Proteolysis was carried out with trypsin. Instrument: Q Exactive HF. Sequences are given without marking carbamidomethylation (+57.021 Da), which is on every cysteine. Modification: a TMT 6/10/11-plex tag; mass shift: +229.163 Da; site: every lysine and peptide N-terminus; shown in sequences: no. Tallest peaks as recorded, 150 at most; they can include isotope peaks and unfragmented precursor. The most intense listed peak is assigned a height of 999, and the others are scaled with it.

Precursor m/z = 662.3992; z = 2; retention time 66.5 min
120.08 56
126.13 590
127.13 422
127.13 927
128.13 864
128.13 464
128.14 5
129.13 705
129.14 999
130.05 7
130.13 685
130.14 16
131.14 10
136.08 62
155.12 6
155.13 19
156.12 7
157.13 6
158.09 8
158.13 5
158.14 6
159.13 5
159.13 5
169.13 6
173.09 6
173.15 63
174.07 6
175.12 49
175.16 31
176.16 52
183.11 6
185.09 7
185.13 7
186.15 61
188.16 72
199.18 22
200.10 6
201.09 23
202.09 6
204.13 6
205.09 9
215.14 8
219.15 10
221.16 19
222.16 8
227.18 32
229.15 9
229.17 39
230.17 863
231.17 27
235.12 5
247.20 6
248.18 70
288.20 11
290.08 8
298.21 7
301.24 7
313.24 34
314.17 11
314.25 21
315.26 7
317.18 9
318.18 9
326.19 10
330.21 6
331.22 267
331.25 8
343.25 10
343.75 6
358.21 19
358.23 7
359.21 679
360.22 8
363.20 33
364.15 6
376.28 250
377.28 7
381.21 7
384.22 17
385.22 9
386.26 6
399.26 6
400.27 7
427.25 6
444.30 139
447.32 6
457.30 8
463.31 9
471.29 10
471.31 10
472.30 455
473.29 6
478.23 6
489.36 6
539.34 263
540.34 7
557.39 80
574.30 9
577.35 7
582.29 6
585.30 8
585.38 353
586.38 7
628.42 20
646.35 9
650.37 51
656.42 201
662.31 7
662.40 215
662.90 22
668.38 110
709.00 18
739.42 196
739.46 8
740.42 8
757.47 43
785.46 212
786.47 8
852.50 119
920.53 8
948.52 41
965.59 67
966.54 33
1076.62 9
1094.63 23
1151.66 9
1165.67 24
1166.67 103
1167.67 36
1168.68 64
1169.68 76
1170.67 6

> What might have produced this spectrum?
ELLAEYK
Match confidence: secure, 99%

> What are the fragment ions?
| m/z | ion |
|---|---|
| 126.13 | reporter ion |
| 127.13 | reporter ion |
| 127.13 | reporter ion |
| 128.13 | reporter ion |
| 128.13 | reporter ion |
| 128.14 | reporter ion |
| 129.13 | reporter ion |
| 129.14 | reporter ion |
| 130.13 | reporter ion |
| 130.14 | reporter ion |
| 131.14 | reporter ion |
| 136.08 | immonium Y |
| 157.13 | int LA-CO |
| 173.09 | int AE-CO |
| 185.13 | int LA |
| 199.18 | int LL-CO |
| 201.09 | int AE |
| 202.09 | int AE M+1 |
| 227.18 | int LL |
| 230.17 | whole tag |
| 231.17 | whole tag M+1 |
| 298.21 | int LLA |
| 314.17 | int LAE |
| 331.22 | a1 |
| 359.21 | b1 |
| 360.22 | b1 M+1 |
| 364.15 | int AEY |
| 376.28 | y1 |
| 377.28 | y1 M+1 |
| 427.25 | int LLAE |
| 444.30 | a2 |
| 472.30 | b2 |
| 539.34 | y2 |
| 540.34 | y2 M+1 |
| 557.39 | a3 |
| 585.38 | b3 |
| 586.38 | b3 M+1 |
| 628.42 | a4 |
| 650.37 | y3-H2O |
| 656.42 | b4 |
| 662.40 | parent++ |
| 662.90 | parent++ M+1 |
| 668.38 | y3 |
| 739.42 | y4 |
| 740.42 | y4 M+1 |
| 757.47 | a5 |
| 785.46 | b5 |
| 786.47 | b5 M+1 |
| 852.50 | y5 |
| 920.53 | a6 |
| 948.52 | b6 |
| 965.59 | y6 |